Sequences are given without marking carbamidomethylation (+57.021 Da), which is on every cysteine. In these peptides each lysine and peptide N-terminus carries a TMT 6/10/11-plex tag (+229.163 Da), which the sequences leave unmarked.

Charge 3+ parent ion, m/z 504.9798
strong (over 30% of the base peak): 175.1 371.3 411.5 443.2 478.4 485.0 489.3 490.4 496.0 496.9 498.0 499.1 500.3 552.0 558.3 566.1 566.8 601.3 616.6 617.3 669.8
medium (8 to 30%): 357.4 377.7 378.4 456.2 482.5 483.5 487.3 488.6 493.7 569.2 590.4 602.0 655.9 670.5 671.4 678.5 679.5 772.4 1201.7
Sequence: RLLETLFVHR (confidence 0.99)
Calculated mass: 1511.9139 Da | Error: +2.4 ppm | Intensity explained: 32% | Cleavages seen: 6 of 9 | Taxon: Homo sapiens | Measured neutral mass: 1511.918 Da
Assignments:
499.1	precursor-H2O+++
552.0	b7++
669.8	b9++
558.3	y4
601.3	b8++
371.3	b4++
175.1	y1
478.4	b6++
671.4	y5
377.7	y6-H2O++
1201.7	b8
772.4	y6

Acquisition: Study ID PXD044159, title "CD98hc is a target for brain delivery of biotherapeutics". The analysed material came from Homo sapiens. Proteolysis was carried out with trypsin. Acquisition details: instrument Orbitrap Fusion, fragmentation CID. Fragments were measured at unit resolution, so match them within 0.5 m/z.